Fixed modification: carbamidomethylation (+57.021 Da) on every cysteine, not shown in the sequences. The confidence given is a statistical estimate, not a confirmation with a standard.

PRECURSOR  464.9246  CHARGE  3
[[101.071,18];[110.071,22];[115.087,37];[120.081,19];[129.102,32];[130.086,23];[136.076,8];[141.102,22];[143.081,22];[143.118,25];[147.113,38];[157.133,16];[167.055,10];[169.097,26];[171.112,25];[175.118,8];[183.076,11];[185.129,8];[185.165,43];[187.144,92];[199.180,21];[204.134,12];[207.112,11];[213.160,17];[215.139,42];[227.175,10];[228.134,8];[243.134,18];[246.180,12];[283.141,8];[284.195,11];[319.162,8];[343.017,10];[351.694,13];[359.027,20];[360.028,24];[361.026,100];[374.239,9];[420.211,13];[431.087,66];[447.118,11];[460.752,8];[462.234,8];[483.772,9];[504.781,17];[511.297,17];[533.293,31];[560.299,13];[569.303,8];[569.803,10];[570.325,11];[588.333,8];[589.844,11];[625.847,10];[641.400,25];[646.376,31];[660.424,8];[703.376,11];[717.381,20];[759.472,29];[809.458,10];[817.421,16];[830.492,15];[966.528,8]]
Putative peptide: AALEAQNALHNIK 99%
Modified residues: none
Formula: C60H101N19O19
Calculated mass: 1391.7521 Da
Precursor error: -0.1 ppm
Measured neutral mass: 1391.752 Da
Order taken from the database: A5-Q6, N7-L9, N11-I12
Labelled peaks:
101.07: immonium Q
110.07: immonium H
115.09: a_2
129.10: y_1-H2O
130.09: y_1-NH3
143.08: b_2
147.11: y_1
374.24: y_3
460.75: y_8-NH3²⁺
504.78: y_9²⁺
511.30: y_4
560.30: y_10-H2O²⁺
569.30: y_10²⁺
569.80: y_10²⁺+i
625.85: y_11²⁺
809.46: y_7

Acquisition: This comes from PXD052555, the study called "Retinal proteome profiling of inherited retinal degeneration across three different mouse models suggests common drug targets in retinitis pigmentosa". Organism: Mus musculus. Sample details: material: retina; genotype: Pde6b rd10 homozygous; health: retinitis pigmentosa model; time: postnatal day 38; setting: dark rearing to postnatal day 28, then cyclic light rearing for 9 days; sex: female. Cleaved with trypsin. Note that the data were acquired on Q Exactive with HCD fragmentation.